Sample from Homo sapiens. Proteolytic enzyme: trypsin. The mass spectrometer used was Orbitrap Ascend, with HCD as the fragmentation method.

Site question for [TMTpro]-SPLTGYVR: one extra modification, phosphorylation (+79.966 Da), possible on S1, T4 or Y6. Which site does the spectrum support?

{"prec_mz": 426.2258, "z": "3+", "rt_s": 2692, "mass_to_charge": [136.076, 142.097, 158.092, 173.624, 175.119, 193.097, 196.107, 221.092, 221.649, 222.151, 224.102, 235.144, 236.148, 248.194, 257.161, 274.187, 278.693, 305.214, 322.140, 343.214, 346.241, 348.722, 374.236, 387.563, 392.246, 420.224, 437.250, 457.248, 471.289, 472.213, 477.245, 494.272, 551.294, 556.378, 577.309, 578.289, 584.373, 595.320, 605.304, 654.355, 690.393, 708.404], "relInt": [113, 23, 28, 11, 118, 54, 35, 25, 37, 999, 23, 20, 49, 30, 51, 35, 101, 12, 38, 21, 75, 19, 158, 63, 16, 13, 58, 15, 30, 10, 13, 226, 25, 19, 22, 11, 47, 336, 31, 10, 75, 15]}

Assigned site S1: [TMTpro]-S[Phospho]PLTGYVR. For b1+ at 472.213, y5+ at 595.320 and y6+ at 708.404, S1 gives a match and placement on T4 gives none. Putting the modification on S1 matches y3+ at 437.250, y4+ at 494.272 and y5+ at 595.320; putting it on Y6 does not.

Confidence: secure
Peak annotations: 136.076 immonium Y, 158.092 y1-NH3+, 175.119 y1+, 257.161 y2-NH3+, 274.187 y2+, 305.214 whole tag, 322.140 internal-TGY, 420.224 parent-H2O+++, 437.250 y3+, 471.289 b2-H3PO4+, 472.213 b1+, 477.245 y4-NH3+, 494.272 y4+, 577.309 y5-H2O+, 578.289 y5-NH3+, 584.373 b3-H3PO4+, 595.320 y5+, 654.355 a3+, 690.393 y6-H2O+, 708.404 y6+